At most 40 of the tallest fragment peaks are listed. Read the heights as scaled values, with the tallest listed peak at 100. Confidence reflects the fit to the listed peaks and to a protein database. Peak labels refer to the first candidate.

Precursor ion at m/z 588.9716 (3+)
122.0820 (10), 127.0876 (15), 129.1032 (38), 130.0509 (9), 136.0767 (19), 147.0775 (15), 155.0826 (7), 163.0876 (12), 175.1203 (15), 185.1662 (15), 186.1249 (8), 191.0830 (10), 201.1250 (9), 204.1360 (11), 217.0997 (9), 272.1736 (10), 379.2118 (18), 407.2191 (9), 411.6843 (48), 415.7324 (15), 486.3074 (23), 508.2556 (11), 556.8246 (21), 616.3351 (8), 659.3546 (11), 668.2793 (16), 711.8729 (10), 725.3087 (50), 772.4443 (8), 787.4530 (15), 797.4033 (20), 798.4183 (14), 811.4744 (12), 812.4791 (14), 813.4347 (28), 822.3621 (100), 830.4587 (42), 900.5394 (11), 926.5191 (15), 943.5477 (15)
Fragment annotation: 175.1203: y1 +R; 379.2118: y3 +GF; 508.2556: y4 +E; 725.3087: y6 +GC(+57.02); 822.3621: y7 +P; 411.6843: y7(2+); 797.4033: y13(2+); 830.4587: b6; 415.7324: b6(2+); 943.5477: b7 +I; 813.4347: b6-17; 407.2191: b6-17(2+); 926.5191: b7-17; 127.0876: int. PG-28; 155.0826: int. PG; 659.3546: int. PYRLE; 772.4443: int. PYRLEI; 136.0767: Y immonium
Match: (+43.01)-KPYRLEIPGC(+57.02)EGFR (prob. 60%); or K(+43.01)PYRLEIPGC(+57.02)EGFR (prob. 30%)
The peaks do not settle the modification site.
Observed mass: 1763.893 Da

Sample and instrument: Organisms in this study: Ixodes scapularis and Oryctolagus cuniculus. Sample conditions: extract: urea protein extract, trypsin digest. Protease: trypsin. Instrument for these spectra: Q Exactive HF.